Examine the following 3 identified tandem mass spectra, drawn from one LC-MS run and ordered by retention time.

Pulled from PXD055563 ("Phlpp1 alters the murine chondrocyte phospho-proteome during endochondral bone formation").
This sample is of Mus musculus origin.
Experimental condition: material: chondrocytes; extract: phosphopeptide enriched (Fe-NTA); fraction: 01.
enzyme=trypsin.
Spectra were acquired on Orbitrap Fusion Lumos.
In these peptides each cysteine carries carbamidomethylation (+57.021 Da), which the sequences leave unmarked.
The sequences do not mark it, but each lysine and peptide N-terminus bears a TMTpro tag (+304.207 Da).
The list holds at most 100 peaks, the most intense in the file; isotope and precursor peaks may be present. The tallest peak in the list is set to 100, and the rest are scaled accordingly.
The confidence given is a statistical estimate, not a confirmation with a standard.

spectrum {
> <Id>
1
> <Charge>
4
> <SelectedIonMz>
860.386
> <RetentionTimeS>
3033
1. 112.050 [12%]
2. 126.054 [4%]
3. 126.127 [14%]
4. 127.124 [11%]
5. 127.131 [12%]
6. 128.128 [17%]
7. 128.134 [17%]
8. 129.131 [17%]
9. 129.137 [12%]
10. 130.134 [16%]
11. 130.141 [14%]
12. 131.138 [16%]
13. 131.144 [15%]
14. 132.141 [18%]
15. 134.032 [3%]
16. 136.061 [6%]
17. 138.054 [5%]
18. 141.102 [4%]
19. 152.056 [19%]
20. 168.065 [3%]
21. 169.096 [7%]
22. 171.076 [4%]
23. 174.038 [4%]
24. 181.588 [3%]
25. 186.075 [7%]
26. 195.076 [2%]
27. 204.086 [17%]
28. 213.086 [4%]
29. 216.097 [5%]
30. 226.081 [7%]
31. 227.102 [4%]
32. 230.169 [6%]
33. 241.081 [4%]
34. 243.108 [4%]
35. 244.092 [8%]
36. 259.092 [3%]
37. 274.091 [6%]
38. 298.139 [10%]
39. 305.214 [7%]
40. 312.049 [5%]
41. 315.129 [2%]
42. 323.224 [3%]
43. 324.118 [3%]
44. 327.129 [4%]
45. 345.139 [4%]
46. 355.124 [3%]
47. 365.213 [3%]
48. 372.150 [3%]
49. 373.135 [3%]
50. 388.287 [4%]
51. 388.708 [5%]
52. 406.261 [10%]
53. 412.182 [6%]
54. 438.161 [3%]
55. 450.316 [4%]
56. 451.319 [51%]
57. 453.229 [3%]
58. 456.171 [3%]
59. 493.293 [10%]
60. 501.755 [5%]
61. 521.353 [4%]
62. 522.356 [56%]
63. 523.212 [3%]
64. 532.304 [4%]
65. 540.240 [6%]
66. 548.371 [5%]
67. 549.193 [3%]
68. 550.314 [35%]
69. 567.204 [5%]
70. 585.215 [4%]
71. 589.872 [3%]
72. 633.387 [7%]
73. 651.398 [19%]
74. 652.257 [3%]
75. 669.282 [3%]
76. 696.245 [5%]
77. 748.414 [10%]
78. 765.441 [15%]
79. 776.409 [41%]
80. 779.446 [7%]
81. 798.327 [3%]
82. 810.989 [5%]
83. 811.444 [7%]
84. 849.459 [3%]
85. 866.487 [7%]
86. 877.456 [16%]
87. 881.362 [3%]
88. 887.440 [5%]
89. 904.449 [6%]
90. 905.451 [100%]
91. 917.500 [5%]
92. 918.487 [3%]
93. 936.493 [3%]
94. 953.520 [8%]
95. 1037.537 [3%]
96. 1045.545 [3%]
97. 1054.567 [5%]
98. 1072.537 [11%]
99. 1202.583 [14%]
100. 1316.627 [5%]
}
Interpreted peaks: 451.32 y(1) | 522.36 y(2) | 651.40 y(3) | 765.44 y(4) | 866.49 y(5) | 953.52 y(6) | 1054.57 y(7) | 406.26 b(1) | 493.29 b(2) | 550.31 b(3) | 776.41 b(5) | 905.45 b(6) | 1202.58 b(9) | 1316.63 b(10) | 633.39 y(3)-H2O | 748.41 y(4)-NH3 | 849.46 y(5)-NH3 | 936.49 y(6)-NH3 | 1037.54 y(7)-NH3 | 532.30 b(3)-H2O | 887.44 b(6)-H2O | 877.46 a(6) | 141.10 internal PA-CO | 169.10 internal PA | 216.10 internal TN | 226.08 internal EN-H2O | 227.10 internal PE | 241.08 internal EE-H2O | 243.11 internal NQ | 244.09 internal EN | 259.09 internal EE | 298.14 internal EPA | 315.13 internal AEN | 327.13 internal TNE-H2O | 345.14 internal TNE | 355.12 internal ENE-H2O | 372.15 internal ENQ | 373.14 internal ENE | 412.18 internal PAEN | 540.24 internal PAENQ | 669.28 internal PAENQE | 305.21 intact tag | 126.13 reporter ion | 127.12 reporter ion | 127.13 reporter ion | 128.13 reporter ion | 128.13 reporter ion | 129.13 reporter ion | 129.14 reporter ion | 130.13 reporter ion | 130.14 reporter ion | 131.14 reporter ion | 131.14 reporter ion | 132.14 reporter ion
ID: TSGPEEPAENQEET(ph)ENEETSTNEAK [98%]

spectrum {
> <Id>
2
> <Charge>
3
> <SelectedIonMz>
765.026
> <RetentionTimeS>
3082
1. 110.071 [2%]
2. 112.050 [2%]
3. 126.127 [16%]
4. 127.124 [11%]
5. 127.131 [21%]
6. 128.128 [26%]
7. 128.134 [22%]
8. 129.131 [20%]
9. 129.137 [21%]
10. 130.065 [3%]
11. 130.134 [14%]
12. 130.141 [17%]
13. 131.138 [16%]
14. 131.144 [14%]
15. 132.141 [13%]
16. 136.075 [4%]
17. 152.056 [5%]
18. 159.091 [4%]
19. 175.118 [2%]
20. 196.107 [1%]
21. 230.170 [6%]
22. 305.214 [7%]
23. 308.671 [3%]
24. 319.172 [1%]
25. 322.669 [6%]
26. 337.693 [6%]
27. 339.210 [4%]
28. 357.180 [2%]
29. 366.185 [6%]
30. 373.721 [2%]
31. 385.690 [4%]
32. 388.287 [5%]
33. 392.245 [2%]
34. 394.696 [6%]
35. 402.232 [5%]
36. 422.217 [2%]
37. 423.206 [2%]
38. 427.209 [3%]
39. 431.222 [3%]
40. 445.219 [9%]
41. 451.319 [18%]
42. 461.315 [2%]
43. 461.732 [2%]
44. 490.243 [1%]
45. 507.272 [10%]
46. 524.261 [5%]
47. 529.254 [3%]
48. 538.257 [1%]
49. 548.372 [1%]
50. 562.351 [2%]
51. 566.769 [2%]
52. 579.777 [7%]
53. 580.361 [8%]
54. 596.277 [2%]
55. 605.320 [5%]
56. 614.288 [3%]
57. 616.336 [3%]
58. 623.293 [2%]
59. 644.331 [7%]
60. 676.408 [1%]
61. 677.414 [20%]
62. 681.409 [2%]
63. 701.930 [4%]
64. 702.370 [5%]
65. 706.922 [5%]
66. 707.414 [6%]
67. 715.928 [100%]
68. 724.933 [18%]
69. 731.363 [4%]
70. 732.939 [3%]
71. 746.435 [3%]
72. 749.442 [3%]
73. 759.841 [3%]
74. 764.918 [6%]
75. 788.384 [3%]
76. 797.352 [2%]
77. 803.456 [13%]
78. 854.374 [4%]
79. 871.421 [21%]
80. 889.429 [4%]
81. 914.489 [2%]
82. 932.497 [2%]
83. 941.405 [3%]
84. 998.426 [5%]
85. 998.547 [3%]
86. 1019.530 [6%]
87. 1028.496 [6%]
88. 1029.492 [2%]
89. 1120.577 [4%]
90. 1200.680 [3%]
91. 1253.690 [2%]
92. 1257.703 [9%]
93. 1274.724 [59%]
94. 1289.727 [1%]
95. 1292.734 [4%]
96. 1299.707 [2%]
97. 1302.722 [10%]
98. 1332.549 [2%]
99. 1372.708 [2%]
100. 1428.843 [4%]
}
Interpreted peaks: 451.32 y(1) | 580.36 y(2) | 677.41 y(3) | 339.21 y(3)++ | 392.25 b(1) | 507.27 b(2) | 644.33 b(3) | 322.67 b(3)++ | 731.36 b(4) | 366.19 b(4)++ | 788.38 b(5) | 394.70 b(5)++ | 889.43 b(6) | 445.22 b(6)++ | 538.26 b(7)++ | 562.35 y(2)-H2O | 746.44 y(4)-H3PO4 | 373.72 y(4)-H3PO4++ | 803.46 y(5)-H3PO4 | 402.23 y(5)-H3PO4++ | 932.50 y(6)-H3PO4 | 1019.53 y(7)-H3PO4 | 1120.58 y(8)-H3PO4 | 357.18 b(4)-H2O++ | 385.69 b(5)-H2O++ | 871.42 b(6)-H2O | 529.25 b(7)-H2O++ | 579.78 b(8)-H2O++ | 623.29 b(9)-H2O++ | 759.84 b(12)-H3PO4++ | 616.34 a(3) | 110.07 immonium H | 159.09 immonium W | 305.21 intact tag | 126.13 reporter ion | 127.12 reporter ion | 127.13 reporter ion | 128.13 reporter ion | 128.13 reporter ion | 129.13 reporter ion | 129.14 reporter ion | 130.13 reporter ion | 130.14 reporter ion | 131.14 reporter ion | 131.14 reporter ion | 132.14 reporter ion
ID: SDHSGTWTSEGS(ph)PEK [99%]

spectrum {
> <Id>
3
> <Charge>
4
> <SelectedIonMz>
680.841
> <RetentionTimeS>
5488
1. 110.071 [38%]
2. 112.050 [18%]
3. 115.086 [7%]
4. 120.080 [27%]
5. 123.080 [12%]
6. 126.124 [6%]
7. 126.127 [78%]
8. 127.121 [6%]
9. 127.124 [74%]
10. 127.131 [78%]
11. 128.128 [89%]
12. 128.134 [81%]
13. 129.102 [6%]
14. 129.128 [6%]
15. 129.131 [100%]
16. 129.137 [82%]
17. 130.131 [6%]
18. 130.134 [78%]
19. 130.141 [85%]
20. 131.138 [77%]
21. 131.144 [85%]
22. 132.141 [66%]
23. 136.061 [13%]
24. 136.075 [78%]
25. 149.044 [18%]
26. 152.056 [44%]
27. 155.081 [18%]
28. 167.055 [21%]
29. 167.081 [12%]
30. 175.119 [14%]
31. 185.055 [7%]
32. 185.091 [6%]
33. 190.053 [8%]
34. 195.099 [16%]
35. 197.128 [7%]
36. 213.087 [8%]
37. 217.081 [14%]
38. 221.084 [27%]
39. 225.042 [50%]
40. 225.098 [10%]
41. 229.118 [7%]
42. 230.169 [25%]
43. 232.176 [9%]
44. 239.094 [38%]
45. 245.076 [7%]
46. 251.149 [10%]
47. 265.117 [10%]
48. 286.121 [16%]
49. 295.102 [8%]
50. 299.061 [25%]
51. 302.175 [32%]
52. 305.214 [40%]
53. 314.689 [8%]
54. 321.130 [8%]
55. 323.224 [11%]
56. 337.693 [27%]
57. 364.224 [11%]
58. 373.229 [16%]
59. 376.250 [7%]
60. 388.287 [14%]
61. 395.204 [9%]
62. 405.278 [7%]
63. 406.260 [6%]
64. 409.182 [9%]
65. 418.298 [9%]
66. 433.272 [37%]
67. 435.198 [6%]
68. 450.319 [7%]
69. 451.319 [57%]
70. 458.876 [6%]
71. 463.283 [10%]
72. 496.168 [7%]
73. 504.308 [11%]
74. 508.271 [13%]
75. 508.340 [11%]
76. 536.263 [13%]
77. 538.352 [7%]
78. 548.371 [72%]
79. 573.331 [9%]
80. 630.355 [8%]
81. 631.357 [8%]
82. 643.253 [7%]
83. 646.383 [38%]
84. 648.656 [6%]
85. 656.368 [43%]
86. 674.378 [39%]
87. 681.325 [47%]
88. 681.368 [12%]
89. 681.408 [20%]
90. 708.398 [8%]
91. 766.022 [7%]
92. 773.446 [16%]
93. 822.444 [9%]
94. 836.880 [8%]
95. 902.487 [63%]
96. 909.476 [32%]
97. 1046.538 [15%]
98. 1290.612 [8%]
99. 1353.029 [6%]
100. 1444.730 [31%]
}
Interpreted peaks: 451.32 y(1) | 548.37 y(2) | 708.40 y(3) | 822.44 y(4) | 909.48 y(5) | 1046.54 y(6) | 1444.73 y(10) | 433.27 b(1) | 504.31 b(2) | 573.33 b(3)-H3PO4 | 674.38 b(4)-H3PO4 | 773.45 b(5)-H3PO4 | 902.49 b(6)-H3PO4 | 405.28 a(1) | 286.12 internal PGM | 536.26 internal PGMLH | 110.07 immonium H | 136.08 immonium Y | 305.21 intact tag | 126.12 reporter ion | 126.13 reporter ion | 127.12 reporter ion | 127.12 reporter ion | 127.13 reporter ion | 128.13 reporter ion | 128.13 reporter ion | 129.13 reporter ion | 129.13 reporter ion | 129.14 reporter ion | 130.13 reporter ion | 130.13 reporter ion | 130.14 reporter ion | 131.14 reporter ion | 131.14 reporter ion | 132.14 reporter ion
ID: QAS(ph)TVEYLPGMLHSNCPK [85%]; else QAST(ph)VEYLPGMLHSNCPK [10%]
These differ only in where the modification sits.